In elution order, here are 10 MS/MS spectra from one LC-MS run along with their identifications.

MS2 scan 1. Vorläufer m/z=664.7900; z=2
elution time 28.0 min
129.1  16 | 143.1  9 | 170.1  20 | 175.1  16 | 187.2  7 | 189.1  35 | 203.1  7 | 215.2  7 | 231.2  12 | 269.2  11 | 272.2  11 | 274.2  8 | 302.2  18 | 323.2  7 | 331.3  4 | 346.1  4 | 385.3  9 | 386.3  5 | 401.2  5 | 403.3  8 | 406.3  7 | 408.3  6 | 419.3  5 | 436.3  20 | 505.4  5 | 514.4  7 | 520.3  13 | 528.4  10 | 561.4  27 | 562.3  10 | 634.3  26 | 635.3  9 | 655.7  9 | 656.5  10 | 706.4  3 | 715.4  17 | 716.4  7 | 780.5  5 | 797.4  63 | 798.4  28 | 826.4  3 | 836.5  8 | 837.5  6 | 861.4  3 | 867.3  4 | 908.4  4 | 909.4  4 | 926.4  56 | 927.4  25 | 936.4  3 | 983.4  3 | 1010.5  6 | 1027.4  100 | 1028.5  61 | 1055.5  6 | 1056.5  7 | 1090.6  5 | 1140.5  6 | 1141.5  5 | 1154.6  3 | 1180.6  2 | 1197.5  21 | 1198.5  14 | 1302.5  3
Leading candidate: MGITEYNNQCR
Confidence: 90%
Assignments: 175.1 (y1), 189.1 (b2), 274.2 (a3), 302.2 (b3), 385.3 (b4-H2O), 403.3 (b4), 406.3 (y3), 520.3 (y4), 634.3 (y5), 635.3 (y5 13C), 655.7 (precursor-H2O 2+), 797.4 (y6), 798.4 (y6 13C), 908.4 (y7-H2O), 909.4 (y7-NH3), 926.4 (y7), 927.4 (y7 13C), 1010.5 (y8-NH3), 1027.4 (y8), 1028.5 (y8 13C), 1140.5 (y9), 1141.5 (y9 13C), 1154.6 (b10), 1180.6 (y10-NH3), 1197.5 (y10), 1198.5 (y10 13C)

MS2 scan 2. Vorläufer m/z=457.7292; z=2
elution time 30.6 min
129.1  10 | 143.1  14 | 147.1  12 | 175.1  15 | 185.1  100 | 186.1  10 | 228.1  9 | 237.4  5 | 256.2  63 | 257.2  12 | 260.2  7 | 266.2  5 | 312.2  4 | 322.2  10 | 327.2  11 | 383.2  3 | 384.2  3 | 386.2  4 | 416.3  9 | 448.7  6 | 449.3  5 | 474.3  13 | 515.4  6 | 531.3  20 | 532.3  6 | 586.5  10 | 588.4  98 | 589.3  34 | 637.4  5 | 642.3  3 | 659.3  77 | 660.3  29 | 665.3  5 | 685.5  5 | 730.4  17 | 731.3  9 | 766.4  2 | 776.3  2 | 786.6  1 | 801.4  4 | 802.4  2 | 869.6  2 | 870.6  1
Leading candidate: [+42.0106]-AAAAGGPCVR
Confidence: 90%
Assignments: 175.1 (y1), 185.1 (b2), 228.1 (a3), 256.2 (b3), 266.2 (y5 2+), 327.2 (b4), 384.2 (b5), 448.7 (precursor-H2O 2+), 474.3 (y4), 531.3 (y5), 532.3 (y5 13C), 588.4 (y6), 589.3 (y6 13C), 642.3 (y7-NH3), 659.3 (y7), 660.3 (y7 13C), 730.4 (y8), 731.3 (y8 13C), 801.4 (y9), 802.4 (y9 13C)

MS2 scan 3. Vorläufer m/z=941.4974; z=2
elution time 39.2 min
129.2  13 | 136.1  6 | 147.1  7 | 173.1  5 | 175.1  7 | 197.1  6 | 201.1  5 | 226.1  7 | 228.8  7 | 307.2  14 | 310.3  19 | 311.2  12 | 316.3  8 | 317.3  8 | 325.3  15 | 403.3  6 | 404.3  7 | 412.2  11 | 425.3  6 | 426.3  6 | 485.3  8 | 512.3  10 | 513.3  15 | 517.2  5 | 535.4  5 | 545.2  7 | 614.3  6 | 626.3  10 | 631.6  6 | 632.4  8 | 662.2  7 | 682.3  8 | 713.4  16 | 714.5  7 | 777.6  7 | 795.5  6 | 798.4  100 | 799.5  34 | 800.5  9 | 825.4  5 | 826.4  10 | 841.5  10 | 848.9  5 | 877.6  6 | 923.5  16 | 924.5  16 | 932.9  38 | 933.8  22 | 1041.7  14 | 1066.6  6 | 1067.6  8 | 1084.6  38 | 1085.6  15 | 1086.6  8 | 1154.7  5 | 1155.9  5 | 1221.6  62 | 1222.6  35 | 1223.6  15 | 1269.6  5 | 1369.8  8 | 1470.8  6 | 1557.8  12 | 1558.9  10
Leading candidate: KPVSTTNLQDPGVLGCPR
Confidence: 90%
Assignments: 175.1 (y1), 226.1 (b2), 307.2 (b3-H2O), 325.3 (b3), 412.2 (b4), 485.3 (a5 or b9 2+), 512.3 (y10-H2O 2+), 513.3 (b5), 545.2 (y5), 614.3 (b6), 626.3 (y6-H2O), 798.4 (y8), 799.5 (y8 13C), 841.5 (b8), 877.6 (y17 2+), 932.9 (precursor-H2O 2+), 1041.7 (y10), 1066.6 (b10-H2O), 1067.6 (b10-NH3), 1084.6 (b10), 1085.6 (b10 13C), 1154.7 (y11), 1221.6 (b12-NH3), 1222.6 (b12-NH3 13C), 1369.8 (y13), 1470.8 (y14), 1557.8 (y15), 1558.9 (y15 13C)

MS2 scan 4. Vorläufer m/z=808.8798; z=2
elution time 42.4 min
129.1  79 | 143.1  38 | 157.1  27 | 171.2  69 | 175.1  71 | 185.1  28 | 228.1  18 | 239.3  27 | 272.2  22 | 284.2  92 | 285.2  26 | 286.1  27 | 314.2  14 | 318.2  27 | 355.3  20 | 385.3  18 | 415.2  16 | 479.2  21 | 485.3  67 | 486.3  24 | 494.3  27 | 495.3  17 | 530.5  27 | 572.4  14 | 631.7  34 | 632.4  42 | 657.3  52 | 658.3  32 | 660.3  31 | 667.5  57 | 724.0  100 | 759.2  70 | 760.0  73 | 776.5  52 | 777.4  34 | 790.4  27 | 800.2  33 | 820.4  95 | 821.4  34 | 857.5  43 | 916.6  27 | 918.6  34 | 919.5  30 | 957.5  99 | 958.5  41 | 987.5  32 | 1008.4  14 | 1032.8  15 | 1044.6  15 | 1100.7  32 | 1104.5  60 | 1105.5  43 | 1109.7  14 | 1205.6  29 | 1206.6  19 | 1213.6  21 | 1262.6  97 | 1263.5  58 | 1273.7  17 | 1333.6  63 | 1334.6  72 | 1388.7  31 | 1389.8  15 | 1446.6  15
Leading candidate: VALAGTFHYYSCER
Confidence: 90%
Assignments: 143.1 (a2), 157.1 (y1-H2O), 171.2 (b2), 175.1 (y1), 284.2 (b3), 286.1 (y2-H2O), 355.3 (b4), 479.2 (y7 2+), 485.3 (a6), 494.3 (y4), 657.3 (y5), 660.3 (b7), 667.5 (y11 2+), 724.0 (y12 2+), 800.2 (precursor-H2O 2+), 820.4 (y6), 821.4 (y6 13C), 957.5 (y7), 958.5 (y7 13C), 1104.5 (y8), 1105.5 (y8 13C), 1205.6 (y9), 1206.6 (y9 13C), 1262.6 (y10), 1263.5 (y10 13C), 1333.6 (y11), 1446.6 (y12)

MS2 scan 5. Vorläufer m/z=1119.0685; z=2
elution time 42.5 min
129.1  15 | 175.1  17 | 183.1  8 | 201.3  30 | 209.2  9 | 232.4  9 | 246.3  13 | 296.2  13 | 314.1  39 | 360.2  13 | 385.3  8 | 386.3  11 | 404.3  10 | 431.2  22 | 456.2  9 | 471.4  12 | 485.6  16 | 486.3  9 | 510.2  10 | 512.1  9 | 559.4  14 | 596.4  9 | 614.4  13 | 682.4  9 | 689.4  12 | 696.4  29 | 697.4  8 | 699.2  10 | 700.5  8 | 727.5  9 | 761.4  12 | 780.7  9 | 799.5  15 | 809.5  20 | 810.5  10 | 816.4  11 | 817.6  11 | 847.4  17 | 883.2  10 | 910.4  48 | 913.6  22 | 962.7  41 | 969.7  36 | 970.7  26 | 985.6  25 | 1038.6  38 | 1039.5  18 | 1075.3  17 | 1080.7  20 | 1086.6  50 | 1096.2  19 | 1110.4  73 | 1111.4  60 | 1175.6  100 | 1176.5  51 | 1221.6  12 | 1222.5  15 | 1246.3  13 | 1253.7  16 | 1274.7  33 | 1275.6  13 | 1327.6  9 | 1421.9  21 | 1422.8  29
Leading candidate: EAIVNSCVFVHQTLHQANAR
Confidence: 90%
Assignments: 175.1 (y1), 183.1 (b2-H2O), 201.3 (b2), 246.3 (y2), 296.2 (b3-H2O), 314.1 (b3), 360.2 (y3), 385.3 (a4), 431.2 (y4), 510.2 (b5-NH3), 559.4 (y5), 596.4 (b6-H2O), 614.4 (b6), 689.4 (a7), 696.4 (y6), 697.4 (y6 13C), 699.2 (b7-H2O), 700.5 (b7-NH3), 799.5 (b8-NH3), 809.5 (y7), 810.5 (y7 13C), 816.4 (b8), 910.4 (y8), 962.7 (y17 2+), 1038.6 (y9), 1039.5 (y9 13C), 1110.4 (precursor-H2O 2+), 1175.6 (y10), 1176.5 (y10 13C), 1274.7 (y11), 1275.6 (y11 13C), 1327.6 (b12), 1421.9 (y12)

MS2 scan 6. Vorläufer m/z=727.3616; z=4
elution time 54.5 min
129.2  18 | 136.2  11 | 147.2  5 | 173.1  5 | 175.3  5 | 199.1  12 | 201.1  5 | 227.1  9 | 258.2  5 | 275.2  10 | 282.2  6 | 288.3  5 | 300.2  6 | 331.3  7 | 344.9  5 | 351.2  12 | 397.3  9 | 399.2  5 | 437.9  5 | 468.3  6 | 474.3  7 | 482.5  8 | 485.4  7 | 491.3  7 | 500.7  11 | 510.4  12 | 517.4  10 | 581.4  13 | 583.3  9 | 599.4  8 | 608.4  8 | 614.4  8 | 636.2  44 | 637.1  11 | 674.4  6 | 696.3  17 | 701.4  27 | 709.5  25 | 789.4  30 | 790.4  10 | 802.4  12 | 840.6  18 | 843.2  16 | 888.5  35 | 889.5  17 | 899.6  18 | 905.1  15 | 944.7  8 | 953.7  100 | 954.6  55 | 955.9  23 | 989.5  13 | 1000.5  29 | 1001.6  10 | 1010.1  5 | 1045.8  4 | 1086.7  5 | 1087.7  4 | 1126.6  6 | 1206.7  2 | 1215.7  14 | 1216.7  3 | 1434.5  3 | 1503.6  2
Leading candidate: SPDVGLYGVIPECGETYHSDLAEAKKK
Confidence: 90%
Assignments: 129.2 (y1-H2O), 136.2 (immonium Y), 147.2 (y1), 258.2 (y2-NH3), 275.2 (y2), 282.2 (b3-H2O), 300.2 (b3), 399.2 (b4), 474.3 (y4), 614.4 (b12 2+), 636.2 (y17 3+), 674.4 (y6), 789.4 (b8), 790.4 (b8 13C), 840.6 (y15 2+), 888.5 (b9), 889.5 (b9 13C), 905.1 (y16 2+), 944.7 (y17-H2O 2+), 953.7 (y17 2+), 989.5 (y9), 1010.1 (y18 2+), 1126.6 (y10)

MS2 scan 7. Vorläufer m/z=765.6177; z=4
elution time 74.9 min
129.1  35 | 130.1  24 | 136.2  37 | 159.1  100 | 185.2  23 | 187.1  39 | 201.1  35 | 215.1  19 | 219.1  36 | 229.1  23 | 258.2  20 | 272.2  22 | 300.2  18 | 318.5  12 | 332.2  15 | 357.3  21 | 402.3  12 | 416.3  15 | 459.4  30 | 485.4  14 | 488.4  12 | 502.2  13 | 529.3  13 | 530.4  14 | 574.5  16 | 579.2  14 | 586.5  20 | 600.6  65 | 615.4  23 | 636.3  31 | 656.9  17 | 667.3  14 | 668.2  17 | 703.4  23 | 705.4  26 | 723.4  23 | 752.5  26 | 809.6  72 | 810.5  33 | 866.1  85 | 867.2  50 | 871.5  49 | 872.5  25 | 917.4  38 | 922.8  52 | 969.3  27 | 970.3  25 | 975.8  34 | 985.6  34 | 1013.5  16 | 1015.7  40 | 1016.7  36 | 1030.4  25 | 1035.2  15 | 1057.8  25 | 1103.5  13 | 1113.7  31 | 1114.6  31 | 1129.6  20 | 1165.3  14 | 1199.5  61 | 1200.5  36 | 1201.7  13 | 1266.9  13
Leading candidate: ITENASDADLWLLNSCTVKNPAEDHFR
Confidence: 90%
Assignments: 159.1 (immonium W), 187.1 (a2), 215.1 (b2), 459.4 (y3), 502.2 (y13 3+), 529.3 (b5), 574.5 (y4), 615.4 (y16 3+), 703.4 (y5), 752.5 (y13 2+), 809.6 (y14 2+), 866.1 (y15 2+), 871.5 (y7), 872.5 (y7 13C), 917.4 (b9), 922.8 (y16 2+), 985.6 (y8), 1013.5 (b10-NH3), 1015.7 (y17 2+), 1030.4 (b10), 1113.7 (y9), 1129.6 (y19 2+), 1165.3 (y20 2+)

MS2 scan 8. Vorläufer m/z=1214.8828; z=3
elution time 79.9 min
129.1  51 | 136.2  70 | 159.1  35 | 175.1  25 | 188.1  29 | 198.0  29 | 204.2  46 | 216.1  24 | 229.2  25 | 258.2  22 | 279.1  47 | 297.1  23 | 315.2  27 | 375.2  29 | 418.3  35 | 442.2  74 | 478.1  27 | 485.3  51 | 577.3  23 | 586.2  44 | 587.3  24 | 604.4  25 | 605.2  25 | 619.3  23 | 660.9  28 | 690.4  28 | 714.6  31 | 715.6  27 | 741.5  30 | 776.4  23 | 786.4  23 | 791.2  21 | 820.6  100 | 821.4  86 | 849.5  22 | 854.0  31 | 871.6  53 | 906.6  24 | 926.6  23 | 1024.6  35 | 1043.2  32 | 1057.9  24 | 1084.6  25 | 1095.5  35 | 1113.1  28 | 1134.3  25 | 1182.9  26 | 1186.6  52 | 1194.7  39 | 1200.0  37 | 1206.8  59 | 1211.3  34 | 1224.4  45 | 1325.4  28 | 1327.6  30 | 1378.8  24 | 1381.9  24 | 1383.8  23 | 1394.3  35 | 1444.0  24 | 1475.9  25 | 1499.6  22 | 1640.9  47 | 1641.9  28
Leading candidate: YDYYYNTDSKESSWVTPESCLYKESWLTGK
Confidence: 90%
Assignments: 129.1 (y1-H2O), 136.2 (immonium Y), 159.1 (immonium W), 204.2 (y2), 279.1 (b2), 418.3 (y4), 442.2 (b3), 577.3 (a4), 604.4 (y5), 849.5 (y22 3+), 871.6 (y15 2+), 1057.9 (y18 2+), 1327.6 (y11), 1640.9 (y14), 1641.9 (y14 13C)

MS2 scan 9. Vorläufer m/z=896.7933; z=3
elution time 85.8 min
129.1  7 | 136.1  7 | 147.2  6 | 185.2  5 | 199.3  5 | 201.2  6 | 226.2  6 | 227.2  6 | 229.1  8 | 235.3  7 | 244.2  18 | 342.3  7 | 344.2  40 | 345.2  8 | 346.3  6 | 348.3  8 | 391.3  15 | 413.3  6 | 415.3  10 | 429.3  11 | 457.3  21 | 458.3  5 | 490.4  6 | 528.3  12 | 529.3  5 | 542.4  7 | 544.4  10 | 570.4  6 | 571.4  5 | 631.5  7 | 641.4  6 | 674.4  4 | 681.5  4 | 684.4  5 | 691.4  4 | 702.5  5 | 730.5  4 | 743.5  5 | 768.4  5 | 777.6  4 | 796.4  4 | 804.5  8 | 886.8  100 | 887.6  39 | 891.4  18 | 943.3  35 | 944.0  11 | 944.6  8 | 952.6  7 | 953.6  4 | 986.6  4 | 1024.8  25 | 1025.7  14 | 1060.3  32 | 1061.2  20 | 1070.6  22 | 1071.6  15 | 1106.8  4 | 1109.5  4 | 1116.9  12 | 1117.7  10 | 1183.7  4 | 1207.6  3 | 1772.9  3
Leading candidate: LDDLLAYLPSDDSSLPKDVSPTQAK
Confidence: 99%
Assignments: 129.1 (y1-H2O), 136.1 (immonium Y), 147.2 (y1), 229.1 (b2), 344.2 (b3), 429.3 (y4-H2O), 457.3 (b4), 458.3 (b4 13C), 544.4 (y5), 570.4 (b5), 631.5 (y6), 641.4 (b6), 730.5 (y7), 804.5 (b7), 886.8 (y17 2+), 943.3 (y18 2+), 986.6 (a9), 1024.8 (y19 2+), 1060.3 (y20 2+), 1070.6 (y10), 1071.6 (y10 13C), 1116.9 (y21 2+), 1183.7 (y11)

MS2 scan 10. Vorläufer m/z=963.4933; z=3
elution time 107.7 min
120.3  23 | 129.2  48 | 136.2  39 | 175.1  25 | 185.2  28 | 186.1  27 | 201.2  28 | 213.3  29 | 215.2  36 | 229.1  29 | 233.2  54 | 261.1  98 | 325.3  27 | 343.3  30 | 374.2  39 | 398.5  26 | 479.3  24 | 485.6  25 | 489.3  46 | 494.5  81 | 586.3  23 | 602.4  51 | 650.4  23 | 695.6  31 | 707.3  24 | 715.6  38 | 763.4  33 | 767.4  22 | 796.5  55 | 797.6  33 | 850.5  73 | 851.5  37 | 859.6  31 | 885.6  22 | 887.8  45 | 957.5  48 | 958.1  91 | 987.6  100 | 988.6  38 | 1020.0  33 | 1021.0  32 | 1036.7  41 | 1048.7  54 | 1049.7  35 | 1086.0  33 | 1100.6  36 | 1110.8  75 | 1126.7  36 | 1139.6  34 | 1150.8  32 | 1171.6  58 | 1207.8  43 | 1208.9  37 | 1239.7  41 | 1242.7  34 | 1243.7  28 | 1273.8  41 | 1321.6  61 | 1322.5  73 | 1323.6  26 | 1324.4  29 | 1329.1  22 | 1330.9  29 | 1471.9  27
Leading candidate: EVFQTASERVEAEGLAALHSLTACLSR
Confidence: 90%
Assignments: 120.3 (immonium F), 175.1 (y1), 201.2 (a2), 229.1 (b2), 494.5 (y9 2+), 586.3 (y11 2+), 650.4 (y6), 707.3 (y14 2+), 763.4 (y7 or b7), 767.4 (b14 2+), 850.5 (y8), 851.5 (y8 13C), 859.6 (b16 2+), 887.8 (y25 3+), 987.6 (y9), 988.6 (y9 13C), 1020.0 (b19 2+), 1048.7 (b9), 1049.7 (b9 13C), 1100.6 (y10), 1171.6 (y11), 1242.7 (y12), 1243.7 (y12 13C), 1330.9 (y25 2+)

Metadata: The sample derives from Homo sapiens. GFP-Trap pull-down from transfected HEK cell lysates, on-bead trypsin/LysC digestion, C18 StageTip desalting; nanoLC C18 50 cm, 100 min gradient, Orbitrap Fusion with HCD and ion-trap MS/MS; Sequest HT/Proteome Discoverer search results (.msf). Sample conditions: strain: HEK; material: cell lysate; extract: GFP-Trap immunoprecipitation, on-bead trypsin/LysC digest; time: 2 days after transfection. The protease here was trypsin. Spectra were recorded on Orbitrap Fusion using HCD fragmentation. Low-resolution MS/MS; allow 0.5 m/z on fragment masses.